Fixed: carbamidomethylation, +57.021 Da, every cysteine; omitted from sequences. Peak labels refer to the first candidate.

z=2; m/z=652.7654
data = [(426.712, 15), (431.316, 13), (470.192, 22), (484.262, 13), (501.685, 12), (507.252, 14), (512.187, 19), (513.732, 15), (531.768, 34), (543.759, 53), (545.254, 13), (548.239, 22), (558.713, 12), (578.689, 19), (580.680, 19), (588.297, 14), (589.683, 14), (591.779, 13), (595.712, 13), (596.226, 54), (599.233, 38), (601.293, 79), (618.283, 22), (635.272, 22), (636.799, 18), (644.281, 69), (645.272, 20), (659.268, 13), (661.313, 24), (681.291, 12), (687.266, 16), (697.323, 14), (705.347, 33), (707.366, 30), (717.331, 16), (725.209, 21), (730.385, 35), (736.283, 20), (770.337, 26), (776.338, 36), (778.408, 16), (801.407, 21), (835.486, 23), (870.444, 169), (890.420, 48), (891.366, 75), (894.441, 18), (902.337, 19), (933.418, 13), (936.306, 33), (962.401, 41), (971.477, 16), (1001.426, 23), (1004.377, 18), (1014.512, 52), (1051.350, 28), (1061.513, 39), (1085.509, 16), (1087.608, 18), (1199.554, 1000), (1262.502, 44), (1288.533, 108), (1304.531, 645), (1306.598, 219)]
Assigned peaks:
ion	m/z
y5	661.313
y6	776.338
y7	891.366
y8	962.401
y5-NH3	644.281
precursor	1304.531
Top hit: GGNNADDDELER (confidence 90%)
Calculated mass: 1303.5277 Da
Source protein: EKC/KEOPS complex subunit GON7 (PDIGIT_LOCUS1050, A0A9W4U2X4)
Residues: 89-100
Organism: Periconia digitata
Measured neutral mass: 1303.516 Da
Order not shown by the fragments: G1-N4, D8-R12

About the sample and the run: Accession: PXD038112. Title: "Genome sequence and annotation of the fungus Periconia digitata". Organism: Periconia digitata. The sample: strain: Y3 (CNCM I-4278); material: mycelium. The proteins had been digested by trypsin. Spectra from timsTOF Pro.